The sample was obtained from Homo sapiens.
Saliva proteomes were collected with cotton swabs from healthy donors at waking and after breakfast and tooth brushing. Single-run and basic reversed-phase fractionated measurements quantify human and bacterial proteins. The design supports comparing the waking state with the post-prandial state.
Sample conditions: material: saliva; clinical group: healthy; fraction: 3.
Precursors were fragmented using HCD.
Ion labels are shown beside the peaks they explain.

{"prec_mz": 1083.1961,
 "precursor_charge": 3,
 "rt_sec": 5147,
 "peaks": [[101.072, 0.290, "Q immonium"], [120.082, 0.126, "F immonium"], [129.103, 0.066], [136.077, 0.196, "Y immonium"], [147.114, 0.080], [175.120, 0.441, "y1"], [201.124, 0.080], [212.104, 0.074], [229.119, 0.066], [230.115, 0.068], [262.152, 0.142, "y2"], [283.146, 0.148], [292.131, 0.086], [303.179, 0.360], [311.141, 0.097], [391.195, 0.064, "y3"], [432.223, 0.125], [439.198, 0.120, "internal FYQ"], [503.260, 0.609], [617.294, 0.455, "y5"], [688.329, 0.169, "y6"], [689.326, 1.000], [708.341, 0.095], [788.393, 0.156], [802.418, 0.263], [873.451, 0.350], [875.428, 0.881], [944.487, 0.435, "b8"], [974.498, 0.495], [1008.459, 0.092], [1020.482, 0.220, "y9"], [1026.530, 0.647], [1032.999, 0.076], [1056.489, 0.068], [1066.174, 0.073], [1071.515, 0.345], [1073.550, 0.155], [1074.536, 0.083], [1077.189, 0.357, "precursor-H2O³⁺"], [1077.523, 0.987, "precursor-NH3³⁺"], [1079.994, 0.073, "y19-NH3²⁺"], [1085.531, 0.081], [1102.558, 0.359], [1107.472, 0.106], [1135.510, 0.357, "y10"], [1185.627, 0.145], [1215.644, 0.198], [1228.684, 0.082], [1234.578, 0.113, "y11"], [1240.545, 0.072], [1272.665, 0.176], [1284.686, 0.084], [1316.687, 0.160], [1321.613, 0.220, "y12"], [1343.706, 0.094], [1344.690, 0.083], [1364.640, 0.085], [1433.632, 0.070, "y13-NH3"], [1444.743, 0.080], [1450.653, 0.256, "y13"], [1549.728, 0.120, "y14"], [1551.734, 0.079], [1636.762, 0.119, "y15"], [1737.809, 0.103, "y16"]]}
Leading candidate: [Gln->pyro-Glu]-QEYLDAIKKFYQTSVESVDFANAPEESR
Confidence: 0.99
Modifications: cyclisation to pyroglutamate on the N-terminus; Monoisotopic mass: 3246.5357 Da; Error: +9.5 ppm; Bonds covered: 14 of 27; From protein: Serpin B3 (SERPINB3, P29508); Species: Homo sapiens; Precursor neutral mass: 3246.566 Da; Order taken from the database: Q1-K8, K9-Q12, F20-N22, P24-E25